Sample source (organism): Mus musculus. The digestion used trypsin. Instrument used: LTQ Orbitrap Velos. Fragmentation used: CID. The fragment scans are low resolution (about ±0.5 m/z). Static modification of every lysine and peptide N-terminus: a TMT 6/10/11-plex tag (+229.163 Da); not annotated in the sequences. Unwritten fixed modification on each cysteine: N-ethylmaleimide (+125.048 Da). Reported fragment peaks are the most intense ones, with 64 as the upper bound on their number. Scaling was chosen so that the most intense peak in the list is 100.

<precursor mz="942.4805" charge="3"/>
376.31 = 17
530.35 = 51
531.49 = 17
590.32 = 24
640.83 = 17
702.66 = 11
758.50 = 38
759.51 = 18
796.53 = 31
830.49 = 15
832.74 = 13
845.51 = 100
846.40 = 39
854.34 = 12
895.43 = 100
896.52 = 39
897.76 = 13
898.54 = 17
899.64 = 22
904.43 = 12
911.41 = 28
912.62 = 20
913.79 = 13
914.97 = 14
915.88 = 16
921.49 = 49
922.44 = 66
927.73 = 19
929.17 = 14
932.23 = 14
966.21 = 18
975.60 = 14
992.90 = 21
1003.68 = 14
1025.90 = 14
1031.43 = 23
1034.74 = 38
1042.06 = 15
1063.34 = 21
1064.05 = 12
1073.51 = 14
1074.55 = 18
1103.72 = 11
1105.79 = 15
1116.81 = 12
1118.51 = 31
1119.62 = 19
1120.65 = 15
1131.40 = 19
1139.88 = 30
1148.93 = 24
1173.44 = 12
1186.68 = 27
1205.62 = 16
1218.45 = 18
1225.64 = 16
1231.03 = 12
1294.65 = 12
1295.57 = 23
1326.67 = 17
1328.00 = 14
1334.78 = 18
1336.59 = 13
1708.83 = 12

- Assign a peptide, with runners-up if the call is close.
  #1 ELLFYPPSMEATVSGESCPGK (confidence 0.99)

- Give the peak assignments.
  {"y_1": 376.31, "y_3": 530.35, "y_3 iso1": 531.49, "y_4": 758.50, "y_4 iso1": 759.51, "y_5": 845.51, "y_5 iso1": 846.40, "b_13(2+)": 854.34, "b_5": 895.43, "b_5 iso1": 896.52, "y_16(2+)": 966.21, "y_7": 1031.43, "b_17(2+)": 1034.74, "y_8": 1118.51, "y_8 iso1": 1119.62, "b_18-18(2+)": 1139.88, "b_18(2+)": 1148.93}

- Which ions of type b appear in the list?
  b5, b13, b17 and b18.

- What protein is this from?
  BOS complex subunit NOMO1 (Nomo1, Q6GQT9), residues 763 to 783.

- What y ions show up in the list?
  y1, y3, y4, y5, y7, y8 and y16.

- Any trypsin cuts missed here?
  No.